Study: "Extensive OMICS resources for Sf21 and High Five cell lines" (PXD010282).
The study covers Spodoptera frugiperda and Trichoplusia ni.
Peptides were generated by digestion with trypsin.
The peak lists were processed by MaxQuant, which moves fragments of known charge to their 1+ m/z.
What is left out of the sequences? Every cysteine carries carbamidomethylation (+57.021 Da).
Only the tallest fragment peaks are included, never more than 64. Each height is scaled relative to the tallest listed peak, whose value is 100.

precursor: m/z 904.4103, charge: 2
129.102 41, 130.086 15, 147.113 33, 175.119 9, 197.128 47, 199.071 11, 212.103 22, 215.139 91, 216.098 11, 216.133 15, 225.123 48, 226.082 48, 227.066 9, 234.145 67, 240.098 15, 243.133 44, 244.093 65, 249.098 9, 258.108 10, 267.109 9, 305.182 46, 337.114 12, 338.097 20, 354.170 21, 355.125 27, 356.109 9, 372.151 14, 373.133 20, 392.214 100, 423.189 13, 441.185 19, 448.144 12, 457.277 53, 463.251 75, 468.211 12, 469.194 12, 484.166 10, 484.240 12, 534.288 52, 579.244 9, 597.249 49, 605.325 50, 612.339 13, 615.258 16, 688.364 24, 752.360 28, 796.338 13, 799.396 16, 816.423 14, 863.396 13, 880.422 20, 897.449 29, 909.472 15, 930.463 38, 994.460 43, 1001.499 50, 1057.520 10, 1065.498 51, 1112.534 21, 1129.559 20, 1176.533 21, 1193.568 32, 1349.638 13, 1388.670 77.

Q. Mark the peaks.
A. 147.113 y1 +K; 234.145 y2 +S; 305.182 y3 +A; 392.214 y4 +S; 463.251 y5 +A; 534.288 y6 +A; 605.325 y7 +A; 752.360 y8 +M[Oxidation]; 880.422 y9 +Q; 994.460 y10 +N; 1065.498 y11 +A; 1193.568 y12 +Q; 243.133 b2 +EL; 615.258 b5 +ENE; 129.102 y1-H2O; 130.086 y1-NH3; 216.133 y2-H2O; 688.364 y8-CH4SO; 816.423 y9-CH4SO; 863.396 y9-NH3; 930.463 y10-CH4SO; 1001.499 y11-CH4SO; 1129.559 y12-CH4SO; 1176.533 y12-NH3; 225.123 b2-H2O; 354.170 b3-H2O; 468.211 b4-H2O; 469.194 b4-NH3; 597.249 b5-H2O; 215.139 a2; 216.098 internal-EN-CO; 226.082 internal-EN-H2O; 240.098 internal-EQ-H2O; 244.093 internal-EN; 258.108 internal-EQ; 355.125 internal-ENE-H2O; 372.151 internal-NEQ; 373.133 internal-ENE

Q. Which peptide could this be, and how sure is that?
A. ELENEQANQM[Oxidation]AAASASK, 99%

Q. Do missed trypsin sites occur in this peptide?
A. Zero.

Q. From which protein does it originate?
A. UBX domain-containing protein 6 isoform X1 (LOC118279283, A0A9R0DIQ6, Spodoptera frugiperda), residues 91 to 107; the same sequence is also encoded elsewhere (other genes: 1).

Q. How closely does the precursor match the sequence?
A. The m/z calculates to 904.4100, so the error is +0.4 ppm.

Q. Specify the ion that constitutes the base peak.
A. m/z 392.214 is labelled y4, which refers to the last 4 residues (SASK), charge 1+.